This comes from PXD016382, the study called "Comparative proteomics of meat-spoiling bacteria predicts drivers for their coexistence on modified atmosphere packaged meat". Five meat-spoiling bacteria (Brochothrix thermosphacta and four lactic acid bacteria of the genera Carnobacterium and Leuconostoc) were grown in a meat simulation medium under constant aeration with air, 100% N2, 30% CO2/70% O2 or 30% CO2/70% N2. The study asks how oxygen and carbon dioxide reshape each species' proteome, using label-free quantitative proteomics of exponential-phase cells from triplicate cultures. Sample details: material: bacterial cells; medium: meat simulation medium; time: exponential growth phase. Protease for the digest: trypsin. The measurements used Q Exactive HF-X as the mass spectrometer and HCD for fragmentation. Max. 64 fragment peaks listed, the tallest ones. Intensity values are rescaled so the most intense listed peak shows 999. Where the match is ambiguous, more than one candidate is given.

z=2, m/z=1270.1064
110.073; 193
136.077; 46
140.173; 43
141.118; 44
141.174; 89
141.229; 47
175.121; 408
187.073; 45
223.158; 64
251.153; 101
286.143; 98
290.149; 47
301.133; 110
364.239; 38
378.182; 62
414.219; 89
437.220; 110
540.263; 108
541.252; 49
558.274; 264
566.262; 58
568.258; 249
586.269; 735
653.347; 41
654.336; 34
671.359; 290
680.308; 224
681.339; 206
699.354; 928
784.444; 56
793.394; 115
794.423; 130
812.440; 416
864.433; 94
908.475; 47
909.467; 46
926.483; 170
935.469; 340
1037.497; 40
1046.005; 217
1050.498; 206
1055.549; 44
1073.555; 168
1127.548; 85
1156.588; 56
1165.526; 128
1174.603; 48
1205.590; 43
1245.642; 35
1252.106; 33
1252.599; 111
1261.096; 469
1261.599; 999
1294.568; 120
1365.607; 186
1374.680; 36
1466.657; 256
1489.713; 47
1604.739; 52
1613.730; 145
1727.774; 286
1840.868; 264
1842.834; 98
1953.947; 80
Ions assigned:
110.07: Imm-H
136.08: Imm-Y
175.12: y1
187.07: b2
223.16: internal HI-CO
251.15: internal HI
286.14: b3
290.15: y2
301.13: internal YH
364.24: internal HII
414.22: internal YHI
437.22: y3
558.27: a5
566.26: y4
568.26: b5-H2O
586.27: b5
671.36: a6
680.31: y5
681.34: b6-H2O
699.35: b6
784.44: a7
793.39: y6
794.42: b7-H2O
812.44: b7
864.43: y7
908.48: b8-H2O
926.48: b8
935.47: y8
1037.50: y18-NH3++
1046.01: y18++
1050.50: y9
1055.55: b9-H2O
1073.56: b9
1127.55: y19++
1156.59: b10-H2O
1165.53: y10
1174.60: b10
1205.59: y21++
1245.64: b11
1261.10: p-H2O++
1261.60: p-NH3++
1294.57: y11
1365.61: y12
1374.68: b12
1466.66: y13
1489.71: b13
1604.74: b14
1613.73: y14
1727.77: y15
1840.87: y16
1953.95: y17
Plausible peptides:
1. EGVYHIINFTAEDDAAINEFDR	99%
Modifications: none
Backbone bonds with an ion: 21 of 21
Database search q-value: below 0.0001
Observed mass: 2538.198 Da
Stretches of unproven order: none